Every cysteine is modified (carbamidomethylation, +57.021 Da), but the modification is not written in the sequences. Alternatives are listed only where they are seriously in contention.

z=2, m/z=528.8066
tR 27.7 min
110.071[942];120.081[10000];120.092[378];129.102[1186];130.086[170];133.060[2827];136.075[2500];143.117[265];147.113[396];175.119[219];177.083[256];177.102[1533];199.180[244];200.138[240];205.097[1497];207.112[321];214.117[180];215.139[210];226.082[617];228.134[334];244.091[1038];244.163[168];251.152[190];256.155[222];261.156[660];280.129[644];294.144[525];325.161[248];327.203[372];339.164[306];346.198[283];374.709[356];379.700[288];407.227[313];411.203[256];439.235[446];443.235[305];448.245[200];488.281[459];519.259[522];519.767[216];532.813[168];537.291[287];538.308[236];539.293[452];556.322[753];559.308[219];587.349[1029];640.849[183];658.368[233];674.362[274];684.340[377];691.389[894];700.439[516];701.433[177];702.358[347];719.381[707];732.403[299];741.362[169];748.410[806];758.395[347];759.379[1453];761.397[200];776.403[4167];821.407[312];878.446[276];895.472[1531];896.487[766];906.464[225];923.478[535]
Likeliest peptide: ENIIVNINK
Estimated confidence: 90%
Intensity explained: 13%
Cleavages seen: 6 of 8
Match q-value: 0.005
Measured neutral mass: 1055.599 Da
Residues the ladder does not order: E1-N2, N6-I7
Marked peaks:
129.102,y_1-H2O
130.086,y_1-NH3
147.113,y_1
226.082,b_2-H2O
244.091,b_2
261.156,y_2
339.164,b_3-H2O
488.281,y_4
587.349,y_5
700.439,y_6

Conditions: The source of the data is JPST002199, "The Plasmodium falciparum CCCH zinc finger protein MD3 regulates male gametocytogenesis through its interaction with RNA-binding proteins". The study asks how the CCCH zinc finger protein MD3 controls male gametocyte development in Plasmodium falciparum. Proximity labelling (BioID) of MD3 in gametocytes, followed by mass spectrometry of the biotinylated proteins, was used to map its interaction network. Sample conditions: organism: Plasmodium falciparum. Protease: trypsin. MS2 fragmentation method: HCD.